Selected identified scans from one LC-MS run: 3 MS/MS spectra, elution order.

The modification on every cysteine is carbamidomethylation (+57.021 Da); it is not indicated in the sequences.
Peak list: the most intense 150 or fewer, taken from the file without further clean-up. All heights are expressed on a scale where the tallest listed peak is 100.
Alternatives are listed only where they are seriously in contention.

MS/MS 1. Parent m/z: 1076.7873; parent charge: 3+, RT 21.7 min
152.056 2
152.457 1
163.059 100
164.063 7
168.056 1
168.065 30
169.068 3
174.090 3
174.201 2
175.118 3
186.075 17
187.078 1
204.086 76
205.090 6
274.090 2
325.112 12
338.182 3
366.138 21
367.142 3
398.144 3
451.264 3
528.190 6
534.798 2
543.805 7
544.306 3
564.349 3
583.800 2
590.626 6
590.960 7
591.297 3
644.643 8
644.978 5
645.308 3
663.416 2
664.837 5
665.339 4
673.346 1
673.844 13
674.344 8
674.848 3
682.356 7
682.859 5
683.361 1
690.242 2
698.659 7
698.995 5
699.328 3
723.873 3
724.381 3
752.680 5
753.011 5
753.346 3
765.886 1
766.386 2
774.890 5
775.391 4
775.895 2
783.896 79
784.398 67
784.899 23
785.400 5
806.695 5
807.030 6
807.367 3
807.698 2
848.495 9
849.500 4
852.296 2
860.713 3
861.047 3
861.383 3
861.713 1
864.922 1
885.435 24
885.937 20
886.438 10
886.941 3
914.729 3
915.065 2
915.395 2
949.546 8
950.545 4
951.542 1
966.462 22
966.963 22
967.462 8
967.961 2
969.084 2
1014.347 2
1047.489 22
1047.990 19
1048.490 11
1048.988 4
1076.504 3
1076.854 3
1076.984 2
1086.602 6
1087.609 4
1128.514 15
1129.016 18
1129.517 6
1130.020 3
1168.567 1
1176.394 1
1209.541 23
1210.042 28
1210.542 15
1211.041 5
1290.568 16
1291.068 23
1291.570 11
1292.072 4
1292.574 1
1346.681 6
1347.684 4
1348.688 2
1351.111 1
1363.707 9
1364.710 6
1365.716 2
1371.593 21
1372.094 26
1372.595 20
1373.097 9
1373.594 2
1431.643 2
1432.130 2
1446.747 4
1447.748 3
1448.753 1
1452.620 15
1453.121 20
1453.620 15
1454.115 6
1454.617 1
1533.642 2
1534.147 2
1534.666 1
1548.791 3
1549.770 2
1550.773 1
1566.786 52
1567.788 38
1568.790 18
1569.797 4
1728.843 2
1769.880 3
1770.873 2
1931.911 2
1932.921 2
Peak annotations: 175.118 = y1 | 338.182 = y2 | 451.264 = y3 | 564.349 = y4 | 663.416 = y5 | 848.495 = y7 | 949.546 = y8 | 1086.602 = y9 | 543.805 = y9++ | 534.798 = y9-H2O++ | 398.144 = b3-NH3 | 168.065 = oxonium HexNAc-2H2O | 186.075 = oxonium HexNAc-H2O | 204.086 = oxonium HexNAc | 366.138 = oxonium HexHexNAc | 528.190 = oxonium Hex2HexNAc | 590.626 = Y2+++ | 644.643 = Y3+++ | 682.356 = Y0++ | 698.659 = Y4+++ | 752.680 = Y5+++ | 783.896 = Y1++ | 885.435 = Y2++ | 966.462 = Y3++ | 1047.489 = Y4++ | 1128.514 = Y5++ | 1363.707 = Y0 | 1566.786 = Y1 | 1769.880 = Y2 | 1931.911 = Y3 | 169.068 = oxonium HexNAc-2H2O M+1 | 187.078 = oxonium HexNAc-H2O M+1 | 205.090 = oxonium HexNAc M+1 | 367.142 = oxonium HexHexNAc M+1 | 544.306 = y9++ M+1 | 590.960 = Y2+++ M+1 | 591.297 = Y2+++ M+2 | 644.978 = Y3+++ M+1 | 645.308 = Y3+++ M+2 | 682.859 = Y0++ M+1 | 683.361 = Y0++ M+2 | 698.995 = Y4+++ M+1 | 699.328 = Y4+++ M+2 | 753.011 = Y5+++ M+1 | 753.346 = Y5+++ M+2 | 784.398 = Y1++ M+1 | 784.899 = Y1++ M+2 | 785.400 = Y1++ M+3 | 849.500 = y7 M+1 | 885.937 = Y2++ M+1 | 886.438 = Y2++ M+2 | 886.941 = Y2++ M+3 | 950.545 = y8 M+1 | 951.542 = y8 M+2 | 966.963 = Y3++ M+1 | 967.462 = Y3++ M+2 | 967.961 = Y3++ M+3 | 1047.990 = Y4++ M+1 | 1048.490 = Y4++ M+2 | 1048.988 = Y4++ M+3 | 1087.609 = y9 M+1 | 1129.016 = Y5++ M+1 | 1129.517 = Y5++ M+2 | 1130.020 = Y5++ M+3 | 1364.710 = Y0 M+1 | 1365.716 = Y0 M+2 | 1567.788 = Y1 M+1 | 1568.790 = Y1 M+2 | 1569.797 = Y1 M+3 | 1770.873 = Y2 M+1 | 1932.921 = Y3 M+1
Best candidate: YN(HexNAc2Hex9)HTGQVIIYR (prob. 0.90)

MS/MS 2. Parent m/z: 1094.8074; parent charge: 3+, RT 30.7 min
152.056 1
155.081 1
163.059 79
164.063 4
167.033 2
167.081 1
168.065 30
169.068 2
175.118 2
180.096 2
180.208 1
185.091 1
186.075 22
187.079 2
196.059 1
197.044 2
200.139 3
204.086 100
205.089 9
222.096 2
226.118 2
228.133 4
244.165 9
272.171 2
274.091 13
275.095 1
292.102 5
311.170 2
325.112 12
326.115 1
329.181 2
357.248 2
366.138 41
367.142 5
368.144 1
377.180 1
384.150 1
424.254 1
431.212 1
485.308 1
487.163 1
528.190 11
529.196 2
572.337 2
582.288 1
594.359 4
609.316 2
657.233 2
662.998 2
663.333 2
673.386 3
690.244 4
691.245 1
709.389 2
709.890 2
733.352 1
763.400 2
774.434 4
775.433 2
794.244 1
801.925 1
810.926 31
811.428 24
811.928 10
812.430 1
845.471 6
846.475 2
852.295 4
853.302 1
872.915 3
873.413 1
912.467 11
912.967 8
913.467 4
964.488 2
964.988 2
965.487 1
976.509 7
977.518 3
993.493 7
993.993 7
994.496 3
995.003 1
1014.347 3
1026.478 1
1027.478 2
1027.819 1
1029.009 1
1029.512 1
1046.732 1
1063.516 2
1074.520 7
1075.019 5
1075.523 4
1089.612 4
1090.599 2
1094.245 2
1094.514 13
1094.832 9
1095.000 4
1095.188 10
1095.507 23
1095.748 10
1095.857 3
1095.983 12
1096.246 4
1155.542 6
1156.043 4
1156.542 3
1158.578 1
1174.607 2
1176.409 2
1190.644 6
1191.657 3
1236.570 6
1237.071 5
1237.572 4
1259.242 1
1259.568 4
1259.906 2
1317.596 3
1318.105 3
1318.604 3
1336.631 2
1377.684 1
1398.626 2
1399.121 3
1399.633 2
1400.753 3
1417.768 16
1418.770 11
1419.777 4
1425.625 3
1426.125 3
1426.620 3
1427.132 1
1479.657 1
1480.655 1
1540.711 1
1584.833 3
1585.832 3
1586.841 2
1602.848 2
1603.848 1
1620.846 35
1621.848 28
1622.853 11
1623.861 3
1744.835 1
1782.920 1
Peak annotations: 244.165 = y2 | 357.248 = y3 | 485.308 = y4 | 572.337 = y5 | 673.386 = y6 | 774.434 = y7 | 845.471 = y8 | 976.509 = y9 | 1190.644 = y11 | 228.133 = b2 | 329.181 = b3 | 1174.607 = b11 | 311.170 = b3-H2O | 424.254 = b4-H2O | 200.139 = a2 | 168.065 = oxonium HexNAc-2H2O | 186.075 = oxonium HexNAc-H2O | 204.086 = oxonium HexNAc | 366.138 = oxonium HexHexNAc | 528.190 = oxonium Hex2HexNAc | 709.389 = Y0++ | 810.926 = Y1++ | 912.467 = Y2++ | 993.493 = Y3++ | 1074.520 = Y4++ | 1155.542 = Y5++ | 1417.768 = Y0 | 1620.846 = Y1 | 169.068 = oxonium HexNAc-2H2O M+1 | 187.079 = oxonium HexNAc-H2O M+1 | 205.089 = oxonium HexNAc M+1 | 367.142 = oxonium HexHexNAc M+1 | 368.144 = oxonium HexHexNAc M+2 | 529.196 = oxonium Hex2HexNAc M+1 | 709.890 = Y0++ M+1 | 775.433 = y7 M+1 | 811.428 = Y1++ M+1 | 811.928 = Y1++ M+2 | 812.430 = Y1++ M+3 | 846.475 = y8 M+1 | 912.967 = Y2++ M+1 | 913.467 = Y2++ M+2 | 977.518 = y9 M+1 | 993.993 = Y3++ M+1 | 994.496 = Y3++ M+2 | 995.003 = Y3++ M+3 | 1075.019 = Y4++ M+1 | 1075.523 = Y4++ M+2 | 1156.043 = Y5++ M+1 | 1156.542 = Y5++ M+2 | 1191.657 = y11 M+1 | 1418.770 = Y0 M+1 | 1419.777 = Y0 M+2 | 1621.848 = Y1 M+1 | 1622.853 = Y1 M+2 | 1623.861 = Y1 M+3
Best candidate: NLTLMATTSQLPK, glycosylated (about 1865 Da of glycan, composition uncertain) (prob. 0.90)

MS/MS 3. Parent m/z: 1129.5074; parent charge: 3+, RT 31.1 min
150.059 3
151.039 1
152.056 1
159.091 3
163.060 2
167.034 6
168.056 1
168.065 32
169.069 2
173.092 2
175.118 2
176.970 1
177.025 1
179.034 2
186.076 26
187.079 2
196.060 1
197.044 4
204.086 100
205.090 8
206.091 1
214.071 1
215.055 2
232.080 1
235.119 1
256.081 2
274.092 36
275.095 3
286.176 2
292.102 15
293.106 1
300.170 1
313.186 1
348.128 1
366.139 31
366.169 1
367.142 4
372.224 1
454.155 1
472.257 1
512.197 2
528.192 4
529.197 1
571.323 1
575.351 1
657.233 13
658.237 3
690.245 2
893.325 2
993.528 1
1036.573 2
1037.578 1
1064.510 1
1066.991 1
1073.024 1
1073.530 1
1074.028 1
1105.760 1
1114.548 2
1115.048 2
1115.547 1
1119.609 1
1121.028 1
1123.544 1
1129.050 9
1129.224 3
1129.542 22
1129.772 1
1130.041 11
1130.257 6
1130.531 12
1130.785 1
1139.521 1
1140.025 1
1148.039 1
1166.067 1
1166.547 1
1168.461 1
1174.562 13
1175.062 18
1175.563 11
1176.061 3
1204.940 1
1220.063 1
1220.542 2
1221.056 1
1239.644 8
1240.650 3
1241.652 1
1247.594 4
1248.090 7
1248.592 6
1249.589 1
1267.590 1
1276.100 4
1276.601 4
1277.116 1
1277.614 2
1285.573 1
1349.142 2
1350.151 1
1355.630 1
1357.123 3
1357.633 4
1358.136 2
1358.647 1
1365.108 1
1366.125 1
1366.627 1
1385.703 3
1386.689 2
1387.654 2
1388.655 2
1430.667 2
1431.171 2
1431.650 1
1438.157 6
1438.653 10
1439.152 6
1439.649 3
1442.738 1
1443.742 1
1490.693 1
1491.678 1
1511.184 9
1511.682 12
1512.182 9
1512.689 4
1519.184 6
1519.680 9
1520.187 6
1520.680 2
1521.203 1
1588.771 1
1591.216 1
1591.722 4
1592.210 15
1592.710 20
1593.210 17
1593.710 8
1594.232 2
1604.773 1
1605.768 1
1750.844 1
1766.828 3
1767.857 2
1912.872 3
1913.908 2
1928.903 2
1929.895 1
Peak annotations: 175.118 = y1 | 575.351 = y5 | 173.092 = b2 | 286.176 = b3 | 472.257 = b4 | 571.323 = b5 | 168.065 = oxonium HexNAc-2H2O | 186.076 = oxonium HexNAc-H2O | 204.086 = oxonium HexNAc | 366.139 = oxonium HexHexNAc | 512.197 = oxonium HexHexNAcFuc | 528.192 = oxonium Hex2HexNAc | 1073.024 = Y0++ | 1174.562 = Y1++ | 1247.594 = Y1+Fuc++ | 1276.100 = Y2++ | 1349.142 = Y2+Fuc++ | 1357.123 = Y3++ | 1438.157 = Y4++ | 1519.184 = Y5++ | 300.170 = int(LW) | 159.091 = Imm-W | 169.069 = oxonium HexNAc-2H2O M+1 | 187.079 = oxonium HexNAc-H2O M+1 | 205.090 = oxonium HexNAc M+1 | 206.091 = oxonium HexNAc M+2 | 367.142 = oxonium HexHexNAc M+1 | 529.197 = oxonium Hex2HexNAc M+1 | 1073.530 = Y0++ M+1 | 1074.028 = Y0++ M+2 | 1175.062 = Y1++ M+1 | 1175.563 = Y1++ M+2 | 1176.061 = Y1++ M+3 | 1248.090 = Y1+Fuc++ M+1 | 1248.592 = Y1+Fuc++ M+2 | 1276.601 = Y2++ M+1 | 1357.633 = Y3++ M+1 | 1358.136 = Y3++ M+2 | 1358.647 = Y3++ M+3 | 1438.653 = Y4++ M+1 | 1439.152 = Y4++ M+2 | 1439.649 = Y4++ M+3 | 1519.680 = Y5++ M+1 | 1520.187 = Y5++ M+2 | 1520.680 = Y5++ M+3
Best candidate: TALWVATDHNMDNTSTVLR carrying about 1241 Da of N-glycan of unsettled composition (prob. 0.90)

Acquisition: Digestion protease: trypsin. The technique used to fragment the peptides was HCD.